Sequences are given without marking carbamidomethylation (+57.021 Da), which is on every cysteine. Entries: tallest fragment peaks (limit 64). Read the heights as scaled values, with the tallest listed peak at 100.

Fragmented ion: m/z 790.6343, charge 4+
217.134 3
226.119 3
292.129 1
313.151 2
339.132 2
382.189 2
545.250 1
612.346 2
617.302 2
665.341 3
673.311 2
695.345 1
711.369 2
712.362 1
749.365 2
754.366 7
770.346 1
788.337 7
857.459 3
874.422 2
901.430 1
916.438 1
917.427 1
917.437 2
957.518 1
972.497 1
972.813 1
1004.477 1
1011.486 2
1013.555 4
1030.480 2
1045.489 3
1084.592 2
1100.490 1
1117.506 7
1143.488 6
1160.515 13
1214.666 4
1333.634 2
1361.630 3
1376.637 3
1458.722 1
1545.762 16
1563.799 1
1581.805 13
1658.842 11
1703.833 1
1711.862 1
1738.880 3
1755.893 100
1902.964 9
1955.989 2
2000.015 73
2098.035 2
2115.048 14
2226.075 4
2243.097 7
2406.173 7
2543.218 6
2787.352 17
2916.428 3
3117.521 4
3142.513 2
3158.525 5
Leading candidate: [+43.0058]-SNKPFHYQDPFPLSEDRTEYYLLTR (65%); else SNK[+43.0058]PFHYQDPFPLSEDRTEYYLLTR (20%)
Fragment assignments (top candidate):
217.134 3 ?
226.119 3 ?
292.129 1 internal YQ
313.151 2 ?
339.132 2 ?
382.189 2 internal PFH
545.250 1 internal PFHY
612.346 2 ?
617.302 2 b5
665.341 3 y10(2+)
673.311 2 internal PFHYQ
695.345 1 ?
711.369 2 ?
712.362 1 ?
749.365 2 ?
754.366 7 b6
770.346 1 ?
788.337 7 internal PFHYQD
857.459 3 ?
874.422 2 ?
901.430 1 ?
916.438 1 ?
917.427 1 b7
917.437 2 ?
957.518 1 y7
972.497 1 y23(3+)
972.813 1 ?
1004.477 1 ?
1011.486 2 ?
1013.555 4 ?
1030.480 2 ?
1045.489 3 b8
1084.592 2 ?
1100.490 1 ?
1117.506 7 ?
1143.488 6 b9-17
1160.515 13 b9
1214.666 4 y9
1333.634 2 ?
1361.630 3 ?
1376.637 3 ?
1458.722 1 y11
1545.762 16 y12
1563.799 1 ?
1581.805 13 ?
1658.842 11 y13
1703.833 1 ?
1711.862 1 ?
1738.880 3 y14-17
1755.893 100 y14
1902.964 9 y15
1955.989 2 ?
2000.015 73 y16
2098.035 2 y17-17
2115.048 14 y17
2226.075 4 y18-17
2243.097 7 y18
2406.173 7 y19
2543.218 6 y20
2787.352 17 y22
2916.428 3 ?
3117.521 4 ?
3142.513 2 ?
3158.525 5 ?

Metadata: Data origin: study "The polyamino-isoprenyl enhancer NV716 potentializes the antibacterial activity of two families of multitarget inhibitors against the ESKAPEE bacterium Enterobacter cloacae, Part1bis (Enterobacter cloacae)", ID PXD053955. Organism of origin: Enterobacter cloacae. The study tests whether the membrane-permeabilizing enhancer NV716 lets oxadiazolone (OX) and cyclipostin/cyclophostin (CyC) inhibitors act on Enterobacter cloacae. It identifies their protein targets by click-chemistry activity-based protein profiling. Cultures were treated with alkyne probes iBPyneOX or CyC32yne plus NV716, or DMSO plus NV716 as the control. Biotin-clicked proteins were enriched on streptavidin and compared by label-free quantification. Sample details: strain: ATCC 23355; material: cell lysate; extract: streptavidin enrichment of click-labelled proteins. Cleavage enzyme: trypsin. Data were collected on Q Exactive Plus. Peaks come from MaxQuant's processed lists, in which most multiply charged fragments are given as 1+.